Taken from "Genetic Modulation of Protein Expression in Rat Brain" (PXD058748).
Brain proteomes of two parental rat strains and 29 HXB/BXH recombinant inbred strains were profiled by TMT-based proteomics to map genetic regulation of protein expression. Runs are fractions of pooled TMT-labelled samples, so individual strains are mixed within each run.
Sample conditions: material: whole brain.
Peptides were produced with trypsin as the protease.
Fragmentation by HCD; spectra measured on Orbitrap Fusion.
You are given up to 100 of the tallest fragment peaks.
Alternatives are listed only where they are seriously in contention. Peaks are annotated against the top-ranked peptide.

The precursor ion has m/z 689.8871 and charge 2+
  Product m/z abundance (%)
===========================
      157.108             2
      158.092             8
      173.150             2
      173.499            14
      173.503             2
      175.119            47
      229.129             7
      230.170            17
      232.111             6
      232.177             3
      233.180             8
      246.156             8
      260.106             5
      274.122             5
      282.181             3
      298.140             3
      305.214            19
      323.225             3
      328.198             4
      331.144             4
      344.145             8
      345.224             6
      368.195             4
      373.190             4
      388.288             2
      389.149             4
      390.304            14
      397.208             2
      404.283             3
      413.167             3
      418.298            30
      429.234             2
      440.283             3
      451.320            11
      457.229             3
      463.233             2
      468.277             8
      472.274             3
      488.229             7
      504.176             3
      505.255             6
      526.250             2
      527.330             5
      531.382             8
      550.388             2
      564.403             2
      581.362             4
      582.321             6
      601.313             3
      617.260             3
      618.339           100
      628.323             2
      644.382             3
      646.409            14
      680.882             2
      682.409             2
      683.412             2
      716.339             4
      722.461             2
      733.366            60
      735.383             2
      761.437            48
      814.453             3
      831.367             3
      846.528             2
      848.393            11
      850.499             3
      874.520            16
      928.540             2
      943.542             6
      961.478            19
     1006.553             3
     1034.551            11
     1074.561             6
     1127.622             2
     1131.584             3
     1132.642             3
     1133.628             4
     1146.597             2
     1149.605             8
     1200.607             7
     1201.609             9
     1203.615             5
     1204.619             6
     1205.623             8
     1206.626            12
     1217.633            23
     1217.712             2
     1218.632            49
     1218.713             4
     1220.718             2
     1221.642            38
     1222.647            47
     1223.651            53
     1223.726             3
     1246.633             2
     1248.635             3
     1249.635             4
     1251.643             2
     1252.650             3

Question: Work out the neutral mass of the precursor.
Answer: With 1.00728 as the proton mass, (m/z − 1.00728) × 2 = 1377.760 Da.

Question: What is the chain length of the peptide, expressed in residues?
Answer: The peptide has 9 residues.

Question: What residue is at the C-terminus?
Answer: R (arginine).

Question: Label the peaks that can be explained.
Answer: y1 175.119, y2 246.156, y3 345.224, y4 505.255, y5 618.339, y6 733.366, y7 848.393, y8 961.478, b1 418.298, b2 531.382, b3 646.409, b4 761.437, b5 874.520, b6 1034.551, b7 1133.628, y1-H2O 157.108, y1-NH3 158.092, y2-NH3 229.129, y3-NH3 328.198, y4-NH3 488.229, y5-NH3 601.313, y6-NH3 716.339, y7-NH3 831.367, a1 390.304, a5 846.528, a6 1006.553, precursor-H2O++ 680.882, internal C[+57.0215]V-CO 232.111, internal C[+57.0215]V 260.106, internal IC[+57.0215] 274.122, internal C[+57.0215]VA 331.144, internal LDD 344.145, internal IC[+57.0215]V 373.190, internal DIC[+57.0215] 389.149, internal LDDI 457.229, internal DDIC[+57.0215] 504.176, intact tag 305.214

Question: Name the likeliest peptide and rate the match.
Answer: [+304.2071]-ILDDIC[+57.0215]VAR (confidence 0.99)

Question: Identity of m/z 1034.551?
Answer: m/z 1034.551 corresponds to b6, i.e. the first 6 residues (ILDDIC), charge 1+.

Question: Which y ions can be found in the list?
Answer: y1, y2, y3, y4, y5, y6, y7 and y8.

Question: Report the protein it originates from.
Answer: Lysine--tRNA ligase (Kars1, Q5XIM7), residues 451 to 459; the same sequence is also encoded elsewhere (other genes: 1).